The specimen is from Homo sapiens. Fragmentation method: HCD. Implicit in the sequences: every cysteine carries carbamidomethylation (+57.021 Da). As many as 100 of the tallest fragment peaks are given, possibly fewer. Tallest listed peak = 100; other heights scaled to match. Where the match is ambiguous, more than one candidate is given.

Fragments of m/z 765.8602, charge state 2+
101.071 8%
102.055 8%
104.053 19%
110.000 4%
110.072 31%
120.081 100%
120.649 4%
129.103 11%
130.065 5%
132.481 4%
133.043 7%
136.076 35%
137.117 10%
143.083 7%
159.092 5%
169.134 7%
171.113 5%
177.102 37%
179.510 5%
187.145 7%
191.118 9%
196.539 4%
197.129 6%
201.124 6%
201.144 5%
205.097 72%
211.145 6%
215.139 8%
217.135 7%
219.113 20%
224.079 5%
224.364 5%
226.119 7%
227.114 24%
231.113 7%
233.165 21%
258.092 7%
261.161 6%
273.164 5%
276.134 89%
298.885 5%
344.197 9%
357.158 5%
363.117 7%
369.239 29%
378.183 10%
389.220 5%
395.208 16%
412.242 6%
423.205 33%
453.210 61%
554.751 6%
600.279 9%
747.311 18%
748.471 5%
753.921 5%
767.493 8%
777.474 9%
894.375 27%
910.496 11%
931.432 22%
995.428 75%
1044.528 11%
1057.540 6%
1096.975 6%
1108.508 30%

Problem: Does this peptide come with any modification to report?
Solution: Yes, the peptide is modified: oxidation on M8.

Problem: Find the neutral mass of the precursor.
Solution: 1529.706 Da, the result of (m/z minus 1.00728) times 2.

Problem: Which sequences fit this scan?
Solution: GFAFITFM(+15.99)FPEHA, 0.99

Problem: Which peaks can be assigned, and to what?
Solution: imm E at 102.055 | imm M at 104.053 | imm H at 110.072 | imm F at 120.081 | a2 at 177.102 | int(IT-CO) at 187.145 | int(FA-CO) at 191.118 | int(IT-H2O) at 197.129 | b2 at 205.097 | int(IT) at 215.139 | int(FA) at 219.113 | y2 at 227.114 | int(FI-CO) at 233.165 | int(FI) at 261.161 | b3 at 276.134 | a4 at 395.208 | b4 at 423.205 | y4 at 453.210 | y9²⁺ at 554.751 | y5 at 600.279 | y6 at 747.311 | y7 at 894.375 | b8 at 931.432 | y8 at 995.428 | y9 at 1108.508

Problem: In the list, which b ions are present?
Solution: b2, b3, b4 and b8.

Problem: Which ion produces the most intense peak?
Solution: At m/z 120.081: imm F, corresponding to the immonium ion of phenylalanine.

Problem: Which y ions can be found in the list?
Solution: y2, y4, y5, y6, y7, y8 and y9.

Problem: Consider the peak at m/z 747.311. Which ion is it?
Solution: At m/z 747.311 the ion is y6, which denotes the last 6 residues (MFPEHA), charge 1+.